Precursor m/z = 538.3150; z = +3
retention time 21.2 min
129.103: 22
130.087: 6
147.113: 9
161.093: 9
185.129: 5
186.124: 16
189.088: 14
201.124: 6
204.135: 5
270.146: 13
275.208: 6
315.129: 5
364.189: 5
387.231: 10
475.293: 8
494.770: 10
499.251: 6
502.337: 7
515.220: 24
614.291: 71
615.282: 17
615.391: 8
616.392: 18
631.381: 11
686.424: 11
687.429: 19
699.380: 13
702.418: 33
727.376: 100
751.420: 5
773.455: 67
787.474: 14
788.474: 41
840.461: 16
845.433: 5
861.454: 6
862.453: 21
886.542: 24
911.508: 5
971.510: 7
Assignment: NRDEVLIAAENLKK
Probability correct: 90%
Mods: none
Bonds covered: 9 of 13
Neutral mass: 1611.923 Da
Residues the ladder does not order: N1-E4, N11-L12
Ion assignments: y1-H2O = 129.10; y1-NH3 = 130.09; y1 = 147.11; int. IA = 185.13; y2 = 275.21; int. AEN = 315.13; b6^2 = 364.19; y7^2 = 387.23; y4 = 502.34; b4 = 515.22; b5 = 614.29; y5 = 631.38; a6 = 699.38; y6 = 702.42; b6 = 727.38; y7 = 773.46; b7 = 840.46; y8 = 886.54

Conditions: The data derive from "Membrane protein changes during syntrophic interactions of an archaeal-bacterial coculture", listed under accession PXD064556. The study's record names Nitratidesulfovibrio vulgaris str. Hildenborough and Methanococcus maripaludis S2. Experimental condition: material: whole cells; medium: CCMA medium, anaerobic, 37 °C; time: stationary phase. Peptides were produced with trypsin as the protease. The peptide ions were fragmented by HCD; the mass spectrometer was Orbitrap Exploris 480.